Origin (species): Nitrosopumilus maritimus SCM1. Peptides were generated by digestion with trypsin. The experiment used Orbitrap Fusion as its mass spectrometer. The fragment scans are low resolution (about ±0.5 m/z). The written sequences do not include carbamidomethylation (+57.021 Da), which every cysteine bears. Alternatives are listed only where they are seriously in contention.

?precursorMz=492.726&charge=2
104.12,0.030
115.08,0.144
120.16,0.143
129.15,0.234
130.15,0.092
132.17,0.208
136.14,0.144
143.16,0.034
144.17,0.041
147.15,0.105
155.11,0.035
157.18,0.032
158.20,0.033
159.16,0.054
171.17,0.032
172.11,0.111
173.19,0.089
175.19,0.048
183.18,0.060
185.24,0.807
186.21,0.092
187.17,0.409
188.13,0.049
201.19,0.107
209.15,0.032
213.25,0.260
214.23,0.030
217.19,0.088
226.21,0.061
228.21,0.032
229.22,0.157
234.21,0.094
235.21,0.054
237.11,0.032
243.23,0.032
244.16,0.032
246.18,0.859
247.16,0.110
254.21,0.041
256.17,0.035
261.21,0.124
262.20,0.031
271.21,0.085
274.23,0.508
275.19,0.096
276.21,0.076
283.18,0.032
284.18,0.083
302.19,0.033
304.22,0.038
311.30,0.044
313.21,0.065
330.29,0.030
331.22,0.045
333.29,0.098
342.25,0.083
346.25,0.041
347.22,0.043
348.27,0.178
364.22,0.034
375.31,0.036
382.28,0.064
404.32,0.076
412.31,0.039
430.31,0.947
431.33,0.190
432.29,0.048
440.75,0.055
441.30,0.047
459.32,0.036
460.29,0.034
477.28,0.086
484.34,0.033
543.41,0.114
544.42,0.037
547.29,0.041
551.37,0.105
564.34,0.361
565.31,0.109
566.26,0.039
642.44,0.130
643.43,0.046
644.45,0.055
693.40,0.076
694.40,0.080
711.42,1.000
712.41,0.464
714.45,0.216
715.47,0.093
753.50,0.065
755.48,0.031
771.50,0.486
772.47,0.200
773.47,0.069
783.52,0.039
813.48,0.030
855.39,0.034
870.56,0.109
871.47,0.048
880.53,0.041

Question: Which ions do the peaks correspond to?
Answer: F immonium at 120.16; y1-18 at 129.15; y1 at 147.15; W immonium at 159.16; y2-18 at 243.23; y2-17 at 244.16; a2 at 246.18; b2-18 at 256.17; y2 at 261.21; b2 at 274.23; y3-18 at 330.29; y3-17 at 331.22; y3 at 348.27; y4-18 at 459.32; y4 at 477.28; y5-17 at 547.29; y5 at 564.34; y5 isotope at 565.31; y6-18 at 693.40; y6-17 at 694.40; y6 at 711.42; y6 isotope at 712.41

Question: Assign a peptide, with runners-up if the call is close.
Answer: SWFSESNK (confident, 99%)

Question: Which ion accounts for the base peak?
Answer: m/z 711.42 is due to y6, that is, the last 6 residues (FSESNK), charge 1+.